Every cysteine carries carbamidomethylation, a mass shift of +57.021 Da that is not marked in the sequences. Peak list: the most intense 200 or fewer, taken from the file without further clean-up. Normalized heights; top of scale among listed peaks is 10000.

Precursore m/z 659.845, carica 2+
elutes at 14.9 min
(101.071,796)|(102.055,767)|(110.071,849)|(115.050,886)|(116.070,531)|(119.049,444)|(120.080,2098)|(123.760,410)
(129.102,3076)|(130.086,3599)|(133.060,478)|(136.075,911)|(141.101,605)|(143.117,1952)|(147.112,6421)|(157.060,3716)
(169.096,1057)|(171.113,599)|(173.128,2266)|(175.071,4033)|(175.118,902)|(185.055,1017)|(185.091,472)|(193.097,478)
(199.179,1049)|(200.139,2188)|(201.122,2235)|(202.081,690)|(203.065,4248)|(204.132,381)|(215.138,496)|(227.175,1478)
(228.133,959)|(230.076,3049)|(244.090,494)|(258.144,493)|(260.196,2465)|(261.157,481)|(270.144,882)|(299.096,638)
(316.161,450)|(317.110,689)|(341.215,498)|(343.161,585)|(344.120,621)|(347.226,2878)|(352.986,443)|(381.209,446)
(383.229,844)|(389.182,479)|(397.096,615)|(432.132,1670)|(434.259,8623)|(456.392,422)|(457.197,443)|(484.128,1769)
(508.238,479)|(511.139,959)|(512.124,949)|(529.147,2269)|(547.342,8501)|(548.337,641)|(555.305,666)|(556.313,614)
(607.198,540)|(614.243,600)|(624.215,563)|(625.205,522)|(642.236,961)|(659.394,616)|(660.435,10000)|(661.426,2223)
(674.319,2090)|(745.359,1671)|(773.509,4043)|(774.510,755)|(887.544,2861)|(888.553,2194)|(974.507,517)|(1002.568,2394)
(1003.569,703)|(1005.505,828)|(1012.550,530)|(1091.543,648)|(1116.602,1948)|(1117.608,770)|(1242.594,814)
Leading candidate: SDNDNLLLSSIK (99%)
Modifications: none
Molecular formula: C55H95N15O22
Calculated monoisotopic mass: 1317.6776 Da
Bonds covered: 9 of 11
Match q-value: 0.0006
Species: Dictyostelium discoideum
Neutral mass: 1317.675 Da
Order not fixed by the main ion series: S1-D2
Peak labels:
129.102: y1-H2O+
130.086: y1-NH3+
147.112: y1+
173.128: internal LS-CO
175.071: a2+
185.055: b2-H2O+
199.179: internal LL-CO
200.139: internal NL-CO
201.122: internal LS
202.081: internal DN-CO
203.065: b2+
227.175: internal LL
228.133: internal NL
230.076: internal DN
260.196: y2+
299.096: b3-H2O+
317.110: b3+
341.215: internal NLL
343.161: internal DNL
344.120: internal NDN
347.226: y3+
432.132: b4+
434.259: y4+
529.147: b5-NH3+
547.342: y5+
642.236: b6-NH3+
773.509: y7+
774.510: y7+ isotope
887.544: y8+
888.553: y8+ isotope
1002.568: y9+
1003.569: y9+ isotope

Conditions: Species listed for the study: Dictyostelium discoideum and Salmonella enterica subsp. enterica serovar Typhimurium str. 14028S. The sample: fraction: gel slice 4. Digest: trypsin. Data were collected with HCD fragmentation on Q Exactive.